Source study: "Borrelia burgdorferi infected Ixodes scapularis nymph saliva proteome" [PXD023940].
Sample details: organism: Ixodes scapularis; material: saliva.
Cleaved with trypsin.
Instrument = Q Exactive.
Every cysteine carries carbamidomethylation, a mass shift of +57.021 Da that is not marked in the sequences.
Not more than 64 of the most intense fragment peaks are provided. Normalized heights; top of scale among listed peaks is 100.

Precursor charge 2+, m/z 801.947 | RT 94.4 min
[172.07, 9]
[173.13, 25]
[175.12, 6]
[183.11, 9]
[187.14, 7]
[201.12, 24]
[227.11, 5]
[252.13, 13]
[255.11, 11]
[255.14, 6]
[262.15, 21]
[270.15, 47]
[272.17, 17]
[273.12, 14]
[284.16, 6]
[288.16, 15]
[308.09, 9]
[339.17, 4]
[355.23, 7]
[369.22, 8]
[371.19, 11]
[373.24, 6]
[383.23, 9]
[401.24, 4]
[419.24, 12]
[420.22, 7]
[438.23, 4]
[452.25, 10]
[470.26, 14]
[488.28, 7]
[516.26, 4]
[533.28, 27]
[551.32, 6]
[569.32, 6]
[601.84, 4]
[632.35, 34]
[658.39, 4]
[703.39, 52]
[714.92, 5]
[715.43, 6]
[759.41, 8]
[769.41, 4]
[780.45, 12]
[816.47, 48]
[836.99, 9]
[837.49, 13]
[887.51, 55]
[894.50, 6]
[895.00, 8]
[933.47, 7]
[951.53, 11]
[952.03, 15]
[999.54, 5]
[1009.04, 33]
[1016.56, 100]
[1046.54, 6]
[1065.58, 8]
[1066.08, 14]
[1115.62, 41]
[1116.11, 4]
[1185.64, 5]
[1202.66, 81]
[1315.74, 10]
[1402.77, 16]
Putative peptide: VTSLSVEALAVNFPR
Certainty: 99%
Theoretical neutral mass: 1601.8777 Da | Matched intensity: 67% | Cleavages seen: 13 of 14 | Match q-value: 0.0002 | From protein: Putative alpha-macroglobulin (A0A4D5RM39) | Neutral mass: 1601.879 Da | Order not shown by the fragments: V1-T2
Assigned peaks: 173.13: a2, 175.12: y1, 183.11: b2-H2O, 201.12: b2, 255.14: y2-NH3, 270.15: b3-H2O, 272.17: y2, 288.16: b3, 355.23: internal ALAV, 373.24: a4, 383.23: b4-H2O, 401.24: b4, 419.24: y3, 470.26: b5-H2O, 488.28: b5, 533.28: y4, 632.35: y5, 703.39: y6, 769.41: b8-H2O, 816.47: y7, 887.51: y8, 1016.56: y9, 1115.62: y10, 1202.66: y11, 1315.74: y12, 1402.77: y13